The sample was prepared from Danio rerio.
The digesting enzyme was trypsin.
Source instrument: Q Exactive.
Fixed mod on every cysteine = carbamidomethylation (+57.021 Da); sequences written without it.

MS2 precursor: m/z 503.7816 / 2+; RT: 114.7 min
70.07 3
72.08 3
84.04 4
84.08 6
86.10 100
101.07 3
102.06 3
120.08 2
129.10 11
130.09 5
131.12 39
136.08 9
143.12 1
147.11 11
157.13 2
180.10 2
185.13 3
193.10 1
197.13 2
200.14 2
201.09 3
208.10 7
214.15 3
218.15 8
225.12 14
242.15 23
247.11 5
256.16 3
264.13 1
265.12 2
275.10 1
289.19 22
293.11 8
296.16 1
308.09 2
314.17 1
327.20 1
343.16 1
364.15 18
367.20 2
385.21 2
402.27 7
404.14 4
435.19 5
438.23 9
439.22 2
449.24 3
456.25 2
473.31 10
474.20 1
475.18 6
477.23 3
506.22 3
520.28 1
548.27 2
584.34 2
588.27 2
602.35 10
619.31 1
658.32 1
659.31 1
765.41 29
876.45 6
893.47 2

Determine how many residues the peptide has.
9 residues long.

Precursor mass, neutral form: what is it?
1005.549 Da, where the mass equals 2 times (m/z − 1.00728).

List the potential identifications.
LQYEAIAAK - 99%

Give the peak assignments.
147.11 -> y1, 218.15 -> y2, 289.19 -> y3, 402.27 -> y4, 473.31 -> y5, 602.35 -> y6, 765.41 -> y7, 893.47 -> y8, 242.15 -> b2, 129.10 -> y1-H2O, 130.09 -> y1-NH3, 200.14 -> y2-H2O, 584.34 -> y6-H2O, 876.45 -> y8-NH3, 438.23 -> y8-H2O 2+, 225.12 -> b2-NH3, 588.27 -> b5-NH3, 214.15 -> a2, 157.13 -> int(AI-CO), 185.13 -> int(AI), 201.09 -> int(EA), 256.16 -> int(AIA), 265.12 -> int(YE-CO), 275.10 -> int(YE-H2O), 293.11 -> int(YE), 296.16 -> int(EAI-H2O), 314.17 -> int(EAI), 327.20 -> int(AIAA), 364.15 -> int(YEA), 385.21 -> int(EAIA), 477.23 -> int(YEAI), 84.04 -> imm E-H2O, 84.08 -> imm K-NH3, 86.10 -> imm L/I, 101.07 -> imm Q, 102.06 -> imm E, 136.08 -> imm Y